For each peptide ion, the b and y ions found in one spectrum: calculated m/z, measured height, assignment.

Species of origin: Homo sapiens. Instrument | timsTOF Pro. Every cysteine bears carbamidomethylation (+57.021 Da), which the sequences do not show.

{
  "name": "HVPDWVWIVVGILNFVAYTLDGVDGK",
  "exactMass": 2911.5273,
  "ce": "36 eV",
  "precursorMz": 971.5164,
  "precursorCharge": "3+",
  "data": [[319.161,63.67,"y3"],[418.230,41.89,"y4"],[517.266,100.00,"b8^2"],[566.801,55.32,"b9^2"],[590.278,37.99,"y6"],[616.335,58.11,"b10^2"],[644.846,62.01,"b11^2"],[701.388,65.92,"b12^2"],[703.362,39.67,"y7"],[734.362,46.36,"b6"],[756.391,68.16,"y14^2"],[757.930,86.57,"b13^2"],[804.410,63.13,"y8"],[814.951,23.46,"b14^2"],[888.485,65.38,"b15^2"],[920.441,27.93,"b7"],[967.473,53.08,"y9"],[973.538,89.94,"b17^2"],[1033.525,26.25,"b8"],[1038.510,23.46,"y10"],[1137.579,52.49,"y11"],[1231.662,25.71,"b10"],[1232.667,58.11,"y22^2"]]
}

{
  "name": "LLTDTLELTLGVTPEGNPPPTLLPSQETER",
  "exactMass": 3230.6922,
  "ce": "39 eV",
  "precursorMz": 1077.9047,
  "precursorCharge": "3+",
  "data": [[405.209,29.69,"y3"],[480.243,41.09,"y8^2"],[544.298,15.53,"b5"],[657.382,43.85,"b6"],[684.362,56.64,"y12^2"],[732.888,55.71,"y13^2"],[786.424,16.89,"b7"],[789.910,28.32,"y14^2"],[846.395,96.34,"y7"],[899.508,33.33,"b8"],[931.468,100.00,"y17^2"],[959.479,53.86,"y8"],[981.992,47.02,"y18^2"],[1000.556,18.73,"b9"],[1060.037,28.32,"y20^2"],[1072.563,42.92,"y9"],[1113.640,9.59,"b10"],[1116.579,25.56,"y21^2"],[1167.103,63.04,"y22^2"],[1170.662,17.81,"b11"],[1269.730,26.93,"b12"],[1270.664,74.90,"y11"],[1367.717,15.06,"y12"],[1464.769,23.74,"y13"],[1503.269,35.62,"y28^2"]]
}

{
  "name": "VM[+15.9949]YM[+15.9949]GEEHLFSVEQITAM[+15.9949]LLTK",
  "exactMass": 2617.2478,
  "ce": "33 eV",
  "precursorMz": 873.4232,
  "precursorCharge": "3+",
  "data": [[247.111,60.79,"b2"],[361.245,57.42,"y3"],[505.191,59.47,"b8^2"],[517.799,60.79,"y9^2"],[557.210,55.42,"b4"],[561.733,77.69,"b9^2"],[792.839,31.08,"b13^2"],[793.449,43.24,"y7"],[856.868,77.05,"b14^2"],[906.533,41.21,"y8"],[913.410,62.16,"b15^2"],[938.498,75.00,"y16^2"],[1009.375,95.26,"b8"],[1031.530,100.00,"y18^2"],[1072.970,53.37,"b18^2"],[1236.578,26.34,"b21^2"],[1262.702,35.13,"y11"],[1455.628,63.53,"b12"]]
}

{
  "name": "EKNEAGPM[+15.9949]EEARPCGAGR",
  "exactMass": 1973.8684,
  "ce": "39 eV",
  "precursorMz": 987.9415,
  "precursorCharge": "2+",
  "data": [[572.267,60.89,"b5"],[773.384,16.66,"y7"],[873.377,100.00,"b8"],[973.463,79.69,"y9"],[1202.499,62.30,"b11"]]
}